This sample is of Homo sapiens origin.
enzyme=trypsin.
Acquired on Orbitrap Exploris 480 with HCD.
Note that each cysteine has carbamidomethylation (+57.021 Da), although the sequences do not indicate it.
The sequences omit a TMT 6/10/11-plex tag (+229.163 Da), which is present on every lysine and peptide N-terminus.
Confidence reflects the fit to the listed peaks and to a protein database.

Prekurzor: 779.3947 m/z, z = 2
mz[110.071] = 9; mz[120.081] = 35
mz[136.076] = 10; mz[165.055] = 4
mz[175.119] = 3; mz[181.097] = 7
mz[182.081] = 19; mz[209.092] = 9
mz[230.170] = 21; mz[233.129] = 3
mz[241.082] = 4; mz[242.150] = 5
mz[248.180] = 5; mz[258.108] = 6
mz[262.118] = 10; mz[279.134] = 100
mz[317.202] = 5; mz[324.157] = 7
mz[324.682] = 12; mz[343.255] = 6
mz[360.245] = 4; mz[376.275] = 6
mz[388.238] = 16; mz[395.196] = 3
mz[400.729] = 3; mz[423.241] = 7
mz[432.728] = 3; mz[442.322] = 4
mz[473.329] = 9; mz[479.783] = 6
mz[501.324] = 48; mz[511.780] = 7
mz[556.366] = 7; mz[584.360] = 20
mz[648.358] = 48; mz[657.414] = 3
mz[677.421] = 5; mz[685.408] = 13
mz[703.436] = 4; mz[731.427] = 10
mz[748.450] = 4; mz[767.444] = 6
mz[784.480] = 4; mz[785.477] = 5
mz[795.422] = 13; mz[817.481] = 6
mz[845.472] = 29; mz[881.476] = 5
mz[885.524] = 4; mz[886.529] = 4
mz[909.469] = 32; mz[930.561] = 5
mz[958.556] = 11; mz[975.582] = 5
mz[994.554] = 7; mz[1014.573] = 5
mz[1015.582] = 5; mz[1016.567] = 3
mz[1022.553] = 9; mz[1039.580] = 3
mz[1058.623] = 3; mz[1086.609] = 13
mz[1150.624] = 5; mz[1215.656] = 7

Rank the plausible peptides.
SALM[Oxidation]FNLQEPY, high, 99%

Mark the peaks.
y2 at 279.134 | b4 at 648.358 | b3 at 501.324 | F immonium at 120.081 | b6 at 909.469 | b6-CH4SO at 845.472 | tag ion at 230.170 | b4-CH4SO at 584.360 | y1 at 182.081 | b2 at 388.238 | b8-CH4SO at 1086.609 | b5 at 795.422 | b7-CH4SO at 958.556 | int(FN) at 262.118 | b5-CH4SO at 731.427 | Y immonium at 136.076 | b7 at 1022.553 | a3 at 473.329 | a7 at 994.554 | b9-CH4SO at 1215.656 | int(QE) at 258.108 | b1 at 317.202 | int(LQ) at 242.150 | a6 at 881.476 | a2 at 360.245